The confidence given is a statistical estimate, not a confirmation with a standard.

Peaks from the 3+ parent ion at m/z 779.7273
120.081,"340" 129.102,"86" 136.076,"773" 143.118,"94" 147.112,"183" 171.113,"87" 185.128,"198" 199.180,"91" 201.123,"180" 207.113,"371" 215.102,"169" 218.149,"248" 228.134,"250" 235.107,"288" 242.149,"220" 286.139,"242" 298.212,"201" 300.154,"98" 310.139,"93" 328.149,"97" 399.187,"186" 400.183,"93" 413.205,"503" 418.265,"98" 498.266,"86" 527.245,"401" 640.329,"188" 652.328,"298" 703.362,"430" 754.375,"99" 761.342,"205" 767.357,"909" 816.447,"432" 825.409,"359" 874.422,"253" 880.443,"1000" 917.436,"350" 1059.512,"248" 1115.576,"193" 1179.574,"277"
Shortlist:
1. YAPTEAQLNAVDALIDSM[+15.9949]SLAK | high
Modified residues: oxidation on M18 | Intensity explained: 81% | Backbone bonds with an ion: 11 of 21 | Protein's organism: Homo sapiens
Peak assignments:
ion	m/z
y(1) +K	147.112
y(2) +A	218.149
y(4) +SL	418.265
y(6) +SM[+15.9949]	652.328
y(7) +D	767.357
y(8) +I	880.443
y(11) +DAL	1179.574
b(2) +YA	235.107
b(7)	761.342
b(8) +L	874.422
b(10) +NA	1059.512
y(1)-18	129.102
y(2)-17	201.123
y(7)-64	703.362
y(8)-64	816.447
a(2)	207.113
int(AV-28)	143.118
int(AV)	171.113
int(AL)	185.128
int(VD)	215.102
int(LN)	228.134
int(QL)	242.149
int(AVD)	286.139
int(ALI)	298.212
int(DAL)	300.154
int(PTE-18)	310.139
int(PTE)	328.149
int(APTE)	399.187
int(NAVD)	400.183
int(PTEAQ)	527.245
int(PTEAQL)	640.329
imm. Y	136.076

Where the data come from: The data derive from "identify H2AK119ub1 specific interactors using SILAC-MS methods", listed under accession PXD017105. The sample under study is from Homo sapiens. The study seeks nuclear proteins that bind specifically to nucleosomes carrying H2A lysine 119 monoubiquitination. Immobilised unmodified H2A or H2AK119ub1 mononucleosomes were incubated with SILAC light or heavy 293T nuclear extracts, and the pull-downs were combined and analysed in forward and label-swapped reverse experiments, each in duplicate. Sample details: strain: HEK293T; material: nuclear extract pull-down; extract: mononucleosome pull-down, in-gel digest; bait: H2AK119ub1 mononucleosome and unmodified H2A mononucleosome mixed. Digestion of the proteins employed trypsin. For these measurements the instrument was Q Exactive and fragmentation was done by HCD.